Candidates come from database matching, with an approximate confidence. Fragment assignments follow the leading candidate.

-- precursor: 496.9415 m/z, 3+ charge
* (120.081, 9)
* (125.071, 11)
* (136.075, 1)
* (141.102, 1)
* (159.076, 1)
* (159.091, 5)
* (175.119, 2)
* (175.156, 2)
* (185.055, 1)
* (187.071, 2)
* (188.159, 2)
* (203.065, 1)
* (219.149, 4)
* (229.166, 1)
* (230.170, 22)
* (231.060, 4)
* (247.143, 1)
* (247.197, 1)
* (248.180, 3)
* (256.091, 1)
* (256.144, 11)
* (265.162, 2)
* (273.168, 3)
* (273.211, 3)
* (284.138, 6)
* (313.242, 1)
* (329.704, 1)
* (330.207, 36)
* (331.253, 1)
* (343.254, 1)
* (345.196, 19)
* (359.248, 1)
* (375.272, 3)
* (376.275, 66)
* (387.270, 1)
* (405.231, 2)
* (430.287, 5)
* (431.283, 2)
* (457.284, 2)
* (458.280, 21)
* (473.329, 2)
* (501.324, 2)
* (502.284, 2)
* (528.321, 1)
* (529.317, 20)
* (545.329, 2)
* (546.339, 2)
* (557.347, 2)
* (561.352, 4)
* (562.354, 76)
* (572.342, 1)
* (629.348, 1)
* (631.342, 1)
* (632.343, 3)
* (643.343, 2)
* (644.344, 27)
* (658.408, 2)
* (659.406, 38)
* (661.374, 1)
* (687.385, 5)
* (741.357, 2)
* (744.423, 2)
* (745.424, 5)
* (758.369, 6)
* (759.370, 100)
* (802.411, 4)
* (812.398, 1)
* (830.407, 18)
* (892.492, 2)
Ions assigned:
376.275	y1 +K[+229.1629]
562.354	y2 +W
659.406	y3 +P
330.207	y3++
345.196	b1 +[+229.1629]-D
458.280	b2 +L
529.317	b3 +A
644.344	b4 +D
759.370	b5 +D
830.407	b6 +A
359.248	y1-NH3
545.329	y2-NH3
273.168	y2-NH3++
741.357	b5-H2O
812.398	b6-H2O
430.287	a2
501.324	a3
802.411	a6
159.076	int AD-CO
187.071	int AD
203.065	int DD-CO
231.060	int DD
256.144	int PW-CO
284.138	int PW
159.091	immonium W
230.170	intact tag
Sequences that fit:
#1 [+229.1629]-DLADDAPWK[+229.1629] (99%)
PTMs: a TMT 6/10/11-plex tag on the N-terminus and a TMT 6/10/11-plex tag on K9
Monoisotopic mass: 1487.8026 Da
Backbone bonds with an ion: 8 of 8
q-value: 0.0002
Protein: Filamin (Q90WF1)
Protein positions: 20-28
Neutral mass: 1487.803 Da
Residues whose order the peaks leave open: none

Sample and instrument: Species sampled: Gallus gallus. Experimental condition: strain: specific-pathogen-free chicken; material: bursa of Fabricius; fraction: 5. Peptides were produced with trypsin as the protease. Acquired on Q Exactive Plus with HCD.